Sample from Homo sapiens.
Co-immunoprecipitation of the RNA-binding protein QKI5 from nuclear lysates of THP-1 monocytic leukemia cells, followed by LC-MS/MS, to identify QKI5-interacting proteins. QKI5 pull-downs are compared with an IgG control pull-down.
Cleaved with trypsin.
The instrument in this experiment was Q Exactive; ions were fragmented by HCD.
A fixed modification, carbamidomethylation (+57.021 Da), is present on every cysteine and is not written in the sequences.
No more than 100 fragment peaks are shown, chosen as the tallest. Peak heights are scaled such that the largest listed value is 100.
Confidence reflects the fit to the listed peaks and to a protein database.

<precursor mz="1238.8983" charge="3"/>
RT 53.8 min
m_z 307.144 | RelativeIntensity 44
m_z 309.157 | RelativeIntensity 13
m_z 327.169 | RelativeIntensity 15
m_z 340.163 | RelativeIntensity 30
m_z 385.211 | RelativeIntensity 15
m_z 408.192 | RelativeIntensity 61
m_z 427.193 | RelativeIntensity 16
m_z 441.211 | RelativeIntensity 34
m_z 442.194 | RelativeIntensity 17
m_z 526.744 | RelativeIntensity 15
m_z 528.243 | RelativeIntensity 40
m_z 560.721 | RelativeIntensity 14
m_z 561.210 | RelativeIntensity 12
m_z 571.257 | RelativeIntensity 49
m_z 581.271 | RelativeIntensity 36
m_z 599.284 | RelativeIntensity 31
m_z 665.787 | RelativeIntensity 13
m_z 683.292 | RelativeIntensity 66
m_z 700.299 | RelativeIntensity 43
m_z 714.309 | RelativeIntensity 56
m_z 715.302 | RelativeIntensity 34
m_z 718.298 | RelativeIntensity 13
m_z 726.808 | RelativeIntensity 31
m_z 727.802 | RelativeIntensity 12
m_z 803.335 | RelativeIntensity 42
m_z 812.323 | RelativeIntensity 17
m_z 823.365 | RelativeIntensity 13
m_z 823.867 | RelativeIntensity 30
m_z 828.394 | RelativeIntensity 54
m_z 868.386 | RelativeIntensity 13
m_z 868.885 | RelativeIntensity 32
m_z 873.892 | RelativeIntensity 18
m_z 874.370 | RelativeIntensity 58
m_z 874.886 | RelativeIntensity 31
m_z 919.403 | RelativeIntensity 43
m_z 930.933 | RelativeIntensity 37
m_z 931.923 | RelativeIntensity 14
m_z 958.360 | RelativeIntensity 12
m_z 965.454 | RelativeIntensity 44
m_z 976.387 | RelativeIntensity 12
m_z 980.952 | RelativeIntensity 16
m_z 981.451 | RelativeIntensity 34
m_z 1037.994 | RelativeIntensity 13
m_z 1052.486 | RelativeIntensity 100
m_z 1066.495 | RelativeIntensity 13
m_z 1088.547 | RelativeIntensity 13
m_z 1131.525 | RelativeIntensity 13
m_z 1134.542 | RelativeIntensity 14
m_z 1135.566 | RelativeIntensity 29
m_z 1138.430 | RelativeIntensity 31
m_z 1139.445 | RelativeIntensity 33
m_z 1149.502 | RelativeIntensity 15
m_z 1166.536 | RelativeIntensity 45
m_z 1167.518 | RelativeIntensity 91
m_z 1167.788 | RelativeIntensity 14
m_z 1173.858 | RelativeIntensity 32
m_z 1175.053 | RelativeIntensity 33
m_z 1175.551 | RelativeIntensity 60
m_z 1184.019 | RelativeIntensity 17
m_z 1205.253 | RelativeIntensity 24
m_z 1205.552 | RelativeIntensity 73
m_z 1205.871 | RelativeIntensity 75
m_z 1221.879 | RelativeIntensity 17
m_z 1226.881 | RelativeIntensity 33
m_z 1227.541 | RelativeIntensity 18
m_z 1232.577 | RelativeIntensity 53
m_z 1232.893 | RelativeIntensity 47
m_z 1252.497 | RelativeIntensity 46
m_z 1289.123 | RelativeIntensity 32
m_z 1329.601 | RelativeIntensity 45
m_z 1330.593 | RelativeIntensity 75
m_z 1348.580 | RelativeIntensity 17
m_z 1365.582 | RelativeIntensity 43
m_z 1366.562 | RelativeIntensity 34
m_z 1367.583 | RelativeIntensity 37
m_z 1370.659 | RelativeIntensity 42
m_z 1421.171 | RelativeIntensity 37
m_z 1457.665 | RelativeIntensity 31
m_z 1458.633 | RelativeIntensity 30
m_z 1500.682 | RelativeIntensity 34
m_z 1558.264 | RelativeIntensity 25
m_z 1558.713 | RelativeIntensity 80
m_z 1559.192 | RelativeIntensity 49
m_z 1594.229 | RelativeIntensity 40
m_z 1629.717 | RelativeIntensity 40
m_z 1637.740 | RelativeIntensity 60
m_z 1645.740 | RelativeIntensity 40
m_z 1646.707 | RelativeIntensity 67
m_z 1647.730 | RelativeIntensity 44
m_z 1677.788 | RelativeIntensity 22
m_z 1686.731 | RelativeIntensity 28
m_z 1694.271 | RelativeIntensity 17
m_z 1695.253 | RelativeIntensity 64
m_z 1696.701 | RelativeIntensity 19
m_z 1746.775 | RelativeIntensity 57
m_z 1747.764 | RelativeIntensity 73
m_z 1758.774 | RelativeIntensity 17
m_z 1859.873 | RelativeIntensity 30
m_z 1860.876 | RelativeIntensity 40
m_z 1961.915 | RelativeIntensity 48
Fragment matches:
307.144	y2 +CK
408.192	y3 +T
571.257	y4 +Y
700.299	y5 +E
828.394	y6 +K
965.454	y7 +H
1052.486	y8 +S
526.744	y8++
1167.518	y9 +N[+0.9840]
1330.593	y10 +Y
665.787	y10++
1458.633	y11 +Q
1646.707	y13 +ST
823.867	y13++
1747.764	y14 +T
874.370	y14++
1860.876	y15 +L
930.933	y15++
1961.915	y16 +T
981.451	y16++
1037.994	y17++ +L
1175.551	y20++ +SST
1289.123	y22++ +NL
1370.659	y23++ +Y
1421.171	y24++ +T
1558.713	y26++ +DC
1594.229	y27++ +A
1637.740	y28++ +S
1758.774	y30++ +QN
327.169	b3 +TPQ
441.211	b4 +N
528.243	b5 +S
599.284	b6 +A
714.309	b7 +D
1138.430	b10 +CTY
1252.497	b11 +N
1365.582	b12 +L
1149.502	y9-H2O
1629.717	y13-NH3
1166.536	y20-H2O++
309.157	b3-H2O
581.271	b6-H2O
958.360	b9-NH3
1645.740	b29-NH3++
1232.893	prec-H2O+++
340.163	internal PQN
427.193	internal PQNS
Assignment: TPQNSADCTYNLSSTLTLTSTQYN[+0.9840]SHKEYTCK, probability 50%; TPQNSADCTYNLSSTLTLTSTQ[+0.9840]YNSHKEYTCK, probability 35%
The fragments leave the site open.
Neutral mass: 3713.673 Da